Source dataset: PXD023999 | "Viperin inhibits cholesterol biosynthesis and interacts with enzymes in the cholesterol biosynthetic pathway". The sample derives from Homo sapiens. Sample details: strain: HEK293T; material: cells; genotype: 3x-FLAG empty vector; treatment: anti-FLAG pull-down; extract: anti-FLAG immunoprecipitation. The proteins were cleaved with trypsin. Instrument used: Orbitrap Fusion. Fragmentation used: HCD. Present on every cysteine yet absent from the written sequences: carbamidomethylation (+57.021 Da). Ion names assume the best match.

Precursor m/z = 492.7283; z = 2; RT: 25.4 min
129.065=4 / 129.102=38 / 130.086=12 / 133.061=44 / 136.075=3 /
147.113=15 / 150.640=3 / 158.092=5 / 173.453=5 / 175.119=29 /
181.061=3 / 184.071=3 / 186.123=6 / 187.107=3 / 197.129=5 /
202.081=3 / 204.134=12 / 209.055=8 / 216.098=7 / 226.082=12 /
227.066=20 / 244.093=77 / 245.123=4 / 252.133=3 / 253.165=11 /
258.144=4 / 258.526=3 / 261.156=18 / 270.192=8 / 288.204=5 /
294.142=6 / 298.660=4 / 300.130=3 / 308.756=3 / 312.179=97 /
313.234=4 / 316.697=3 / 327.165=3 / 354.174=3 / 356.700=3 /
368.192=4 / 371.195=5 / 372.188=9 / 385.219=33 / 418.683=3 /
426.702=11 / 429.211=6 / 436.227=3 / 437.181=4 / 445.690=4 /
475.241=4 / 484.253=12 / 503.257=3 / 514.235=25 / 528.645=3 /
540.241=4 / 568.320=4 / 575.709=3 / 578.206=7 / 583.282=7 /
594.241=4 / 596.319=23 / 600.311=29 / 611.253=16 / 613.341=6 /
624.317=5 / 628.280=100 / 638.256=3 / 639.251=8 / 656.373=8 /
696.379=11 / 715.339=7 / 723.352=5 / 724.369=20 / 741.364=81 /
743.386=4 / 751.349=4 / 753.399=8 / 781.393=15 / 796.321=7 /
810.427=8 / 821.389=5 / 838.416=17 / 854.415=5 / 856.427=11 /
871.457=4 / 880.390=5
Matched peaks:
y1 +R	175.119
y2 +H	312.179
y4 +SD	514.235
y5 +N	628.280
y6 +I	741.364
b2 +DQ	244.093
y1-NH3	158.092
y5-NH3	611.253
y6-H2O	723.352
y7-NH3^2	426.702
b2-H2O	226.082
b2-NH3	227.066
b5-H2O	540.241
a2	216.098
int NS-H2O	184.071
int NS	202.081
Shortlist:
- DQINSDHR | 0.99
Calculated mass: 983.4421 Da | Precursor error: -0.0 ppm | Bond coverage: 5 of 7 | Protein match: Splicing factor 3A subunit 3 (SF3A3, Q12874) | Residues: 35-42 | Taxon: Homo sapiens | Order taken from the database: D1-Q2, S5-D6
Looks chimeric with: IRDPNQGGK (2+, m/z 492.76): y1 147.113, y2 204.134, y3 261.156, b2 270.192, b3 385.219, y5 503.257, b5 596.319, y6 600.311, y7 715.339, b6 724.369, b7 781.393, b8 838.416